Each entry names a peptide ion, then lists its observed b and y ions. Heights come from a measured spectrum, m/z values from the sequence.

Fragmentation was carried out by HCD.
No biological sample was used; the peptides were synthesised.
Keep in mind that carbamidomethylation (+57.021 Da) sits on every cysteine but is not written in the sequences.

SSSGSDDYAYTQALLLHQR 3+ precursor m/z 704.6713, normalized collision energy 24
- mass=175.071, height=38 (b2+)
- mass=175.119, height=6 (y1+)
- mass=303.178, height=8 (y2+)
- mass=319.125, height=5 (b4+)
- mass=440.236, height=21 (y3+)
- mass=540.320, height=7 (y9++)
- mass=553.320, height=15 (y4+)
- mass=621.851, height=21 (y10++)
- mass=657.370, height=38 (y11++)
- mass=666.405, height=19 (y5+)
- mass=738.902, height=31 (y12++)
- mass=779.489, height=7 (y6+)
- mass=796.415, height=28 (y13++)
- mass=850.526, height=7 (y7+)
- mass=853.928, height=37 (y14++)
- mass=897.444, height=43 (y15++)
- mass=925.955, height=73 (y16++)
- mass=969.471, height=100 (y17++)
- mass=1079.632, height=8 (y9+)
- mass=1242.695, height=5 (y10+)

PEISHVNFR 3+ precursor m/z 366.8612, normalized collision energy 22
- mass=175.119, height=6 (y1+)
- mass=227.103, height=29 (b2+)
- mass=268.153, height=14 (y4++)
- mass=282.642, height=68 (b5++)
- mass=322.187, height=13 (y2+)
- mass=332.177, height=14 (b6++)
- mass=336.682, height=40 (y5++)
- mass=340.187, height=4 (b3+)
- mass=380.198, height=65 (y6++)
- mass=389.198, height=8 (b7++)
- mass=427.219, height=5 (b4+)
- mass=436.230, height=88 (y3+)
- mass=436.741, height=90 (y7++)
- mass=462.732, height=1 (b8++)
- mass=501.262, height=100 (y8++)
- mass=535.299, height=47 (y4+)
- mass=564.278, height=22 (b5+)
- mass=672.358, height=6 (y5+)
- mass=759.390, height=11 (y6+)

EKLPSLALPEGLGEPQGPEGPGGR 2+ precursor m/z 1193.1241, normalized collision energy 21
- mass=175.119, height=5 (y1+)
- mass=232.140, height=2 (y2+)
- mass=258.145, height=4 (b2+)
- mass=371.229, height=17 (b3+)
- mass=386.215, height=5 (y4+)
- mass=443.236, height=40 (y5+)
- mass=555.314, height=4 (b5+)
- mass=668.398, height=16 (b6+)
- mass=669.331, height=8 (y7+)
- mass=726.353, height=12 (y8+)
- mass=739.435, height=26 (b7+)
- mass=767.368, height=4 (y16++)
- mass=852.519, height=100 (b8+)
- mass=951.464, height=49 (y10+)
- mass=1008.013, height=74 (y21++)
- mass=1064.555, height=31 (y22++)
- mass=1078.614, height=16 (b10+)
- mass=1128.603, height=17 (y23++)
- mass=1137.528, height=17 (y12+)
- mass=1248.720, height=9 (b12+)
- mass=1307.634, height=16 (y14+)
- mass=1434.784, height=26 (b14+)
- mass=1533.729, height=84 (y16+)
- mass=1646.813, height=15 (y17+)
- mass=1943.012, height=6 (b19+)

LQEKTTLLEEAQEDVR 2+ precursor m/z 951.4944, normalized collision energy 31
- mass=175.119, height=7 (y1+)
- mass=242.150, height=39 (b2+)
- mass=274.187, height=81 (y2+)
- mass=371.193, height=21 (b3+)
- mass=389.214, height=7 (y3+)
- mass=499.287, height=11 (b4+)
- mass=600.335, height=12 (b5+)
- mass=701.383, height=8 (b6+)
- mass=717.353, height=20 (y6+)
- mass=757.391, height=7 (b13++)
- mass=766.402, height=31 (y13++)
- mass=814.467, height=30 (b7+)
- mass=830.923, height=30 (y14++)
- mass=846.395, height=31 (y7+)
- mass=894.952, height=10 (y15++)
- mass=927.551, height=11 (b8+)
- mass=975.438, height=67 (y8+)
- mass=1088.522, height=100 (y9+)
- mass=1201.606, height=56 (y10+)
- mass=1302.654, height=71 (y11+)
- mass=1403.701, height=94 (y12+)
- mass=1531.796, height=20 (y13+)
- mass=1628.801, height=8 (b14+)
- mass=1660.839, height=9 (y14+)

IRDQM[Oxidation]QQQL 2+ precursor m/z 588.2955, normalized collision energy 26
- mass=132.102, height=5 (y1+)
- mass=260.160, height=31 (y2+)
- mass=270.192, height=18 (b2+)
- mass=330.660, height=4 (b5++)
- mass=385.219, height=5 (b3+)
- mass=388.219, height=7 (y3+)
- mass=394.690, height=22 (b6++)
- mass=458.719, height=73 (b7++)
- mass=513.278, height=17 (b4+)
- mass=516.278, height=4 (y4+)
- mass=522.748, height=79 (b8++)
- mass=660.313, height=46 (b5+)
- mass=663.313, height=3 (y5+)
- mass=788.372, height=63 (b6+)
- mass=916.431, height=100 (b7+)
- mass=1044.489, height=13 (b8+)
- mass=1062.500, height=3 (y8+)

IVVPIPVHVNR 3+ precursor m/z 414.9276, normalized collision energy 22
- mass=175.119, height=1 (y1+)
- mass=213.160, height=70 (b2+)
- mass=263.148, height=3 (y4++)
- mass=289.162, height=1 (y2+)
- mass=312.228, height=9 (b3+)
- mass=312.682, height=1 (y5++)
- mass=361.209, height=68 (y6++)
- mass=388.230, height=2 (y3+)
- mass=409.281, height=1 (b4+)
- mass=417.751, height=8 (y7++)
- mass=466.277, height=75 (y8++)
- mass=515.811, height=100 (y9++)
- mass=522.365, height=1 (b5+)
- mass=525.289, height=5 (y4+)
- mass=565.346, height=4 (y10++)
- mass=624.358, height=1 (y5+)
- mass=721.410, height=57 (y6+)
- mass=834.494, height=3 (y7+)
- mass=931.547, height=4 (y8+)

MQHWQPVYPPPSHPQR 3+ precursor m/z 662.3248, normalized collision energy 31
- mass=175.119, height=12 (y1+)
- mass=356.155, height=8 (b5++)
- mass=361.191, height=16 (y6++)
- mass=397.165, height=16 (b3+)
- mass=400.230, height=13 (y3+)
- mass=404.682, height=15 (b6++)
- mass=409.717, height=76 (y7++)
- mass=454.216, height=11 (b7++)
- mass=458.243, height=72 (y8++)
- mass=535.747, height=6 (b8++)
- mass=537.289, height=6 (y4+)
- mass=583.245, height=12 (b4+)
- mass=624.321, height=9 (y5+)
- mass=711.303, height=50 (b5+)
- mass=721.374, height=67 (y6+)
- mass=808.356, height=7 (b6+)
- mass=818.427, height=93 (y7+)
- mass=907.424, height=26 (b7+)
- mass=915.480, height=100 (y8+)
- mass=1070.488, height=34 (b8+)
- mass=1078.543, height=22 (y9+)

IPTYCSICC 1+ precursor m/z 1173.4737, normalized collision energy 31
- mass=211.144, height=29 (b2+)
- mass=339.079, height=100 (y2+)
- mass=475.255, height=40 (b4+)
- mass=635.286, height=40 (b5+)
- mass=699.226, height=22 (y5+)
- mass=722.318, height=78 (b6+)
- mass=835.402, height=98 (b7+)
- mass=995.432, height=27 (b8+)

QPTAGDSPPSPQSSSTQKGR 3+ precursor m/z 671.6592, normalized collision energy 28
- mass=226.119, height=6 (b2+)
- mass=232.140, height=3 (y2+)
- mass=425.723, height=4 (y8++)
- mass=489.752, height=2 (y9++)
- mass=538.278, height=48 (y10++)
- mass=581.794, height=4 (y11++)
- mass=630.321, height=12 (y12++)
- mass=657.284, height=2 (b7+)
- mass=676.374, height=5 (y6+)
- mass=678.847, height=100 (y13++)
- mass=722.363, height=45 (y14++)
- mass=763.406, height=6 (y7+)
- mass=779.876, height=14 (y15++)
- mass=808.387, height=48 (y16++)
- mass=843.906, height=8 (y17++)
- mass=850.438, height=11 (y8+)
- mass=894.430, height=8 (y18++)
- mass=938.421, height=2 (b10+)
- mass=978.496, height=4 (y9+)
- mass=1075.549, height=12 (y10+)
- mass=1162.581, height=3 (y11+)
- mass=1259.634, height=5 (y12+)

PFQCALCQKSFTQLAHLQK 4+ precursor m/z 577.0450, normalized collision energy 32
- mass=147.113, height=63 (y1+)
- mass=245.128, height=56 (b2+)
- mass=263.161, height=21 (y4++)
- mass=275.171, height=27 (y2+)
- mass=298.679, height=22 (y5++)
- mass=355.221, height=8 (y6++)
- mass=373.187, height=60 (b3+)
- mass=388.255, height=54 (y3+)
- mass=419.251, height=9 (y7++)
- mass=469.775, height=20 (y8++)
- mass=525.314, height=86 (y4+)
- mass=530.280, height=15 (y13+++)
- mass=533.218, height=31 (b4+)
- mass=586.825, height=22 (y10++)
- mass=596.352, height=100 (y5+)
- mass=604.255, height=69 (b5+)
- mass=610.781, height=20 (b10++)
- mass=639.975, height=14 (b16+++)
- mass=644.998, height=23 (y16+++)
- mass=650.872, height=26 (y11++)
- mass=684.315, height=13 (b11++)
- mass=709.436, height=76 (y6+)
- mass=717.339, height=42 (b6+)
- mass=720.356, height=13 (b18+++)
- mass=734.839, height=21 (b12++)
- mass=736.707, height=13 (y18+++)
- mass=794.917, height=54 (y13++)
- mass=798.869, height=18 (b13++)
- mass=837.494, height=21 (y7+)
- mass=851.459, height=36 (y14++)
- mass=855.411, height=34 (b14++)
- mass=886.977, height=20 (y15++)
- mass=938.542, height=34 (y8+)
- mass=959.459, height=11 (b16++)
- mass=966.993, height=56 (y16++)
- mass=1005.428, height=19 (b8+)
- mass=1085.610, height=13 (y9+)
- mass=1172.642, height=36 (y10+)

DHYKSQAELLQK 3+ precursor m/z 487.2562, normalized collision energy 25
- mass=147.113, height=30 (y1+)
- mass=251.173, height=1 (y4++)
- mass=253.093, height=66 (b2+)
- mass=272.629, height=1 (b4++)
- mass=275.171, height=8 (y2+)
- mass=316.145, height=2 (b5++)
- mass=351.213, height=1 (y6++)
- mass=380.175, height=3 (b6++)
- mass=388.255, height=10 (y3+)
- mass=415.243, height=2 (y7++)
- mass=415.693, height=5 (b7++)
- mass=416.156, height=9 (b3+)
- mass=458.759, height=1 (y8++)
- mass=480.215, height=22 (b8++)
- mass=501.340, height=19 (y4+)
- mass=522.806, height=13 (y9++)
- mass=536.757, height=57 (b9++)
- mass=544.251, height=6 (b4+)
- mass=593.299, height=29 (b10++)
- mass=604.338, height=100 (y10++)
- mass=630.382, height=17 (y5+)
- mass=631.283, height=2 (b5+)
- mass=657.328, height=11 (b11++)
- mass=672.867, height=1 (y11++)
- mass=701.419, height=23 (y6+)
- mass=759.342, height=2 (b6+)
- mass=829.478, height=2 (y7+)
- mass=830.379, height=2 (b7+)
- mass=916.510, height=12 (y8+)
- mass=959.422, height=3 (b8+)
- mass=1072.506, height=6 (b9+)
- mass=1185.590, height=4 (b10+)

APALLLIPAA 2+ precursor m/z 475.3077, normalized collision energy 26
- mass=169.097, height=28 (b2+)
- mass=258.145, height=100 (y3+)
- mass=353.218, height=8 (b4+)
- mass=371.229, height=5 (y4+)
- mass=466.302, height=11 (b5+)
- mass=579.386, height=55 (b6+)
- mass=692.471, height=52 (b7+)

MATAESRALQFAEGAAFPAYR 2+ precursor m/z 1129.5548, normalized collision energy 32
- mass=175.119, height=54 (y1+)
- mass=506.272, height=35 (y4+)
- mass=653.341, height=46 (y5+)
- mass=732.351, height=21 (b14++)
- mass=818.383, height=23 (b8+)
- mass=852.436, height=48 (y8+)
- mass=877.952, height=100 (y16++)
- mass=1052.516, height=22 (y10+)
- mass=1199.584, height=35 (y11+)
- mass=1327.643, height=36 (y12+)
- mass=1406.673, height=47 (b13+)
- mass=1440.727, height=27 (y13+)
- mass=1511.764, height=28 (y14+)
- mass=1752.837, height=33 (b17+)
- mass=1920.927, height=16 (b19+)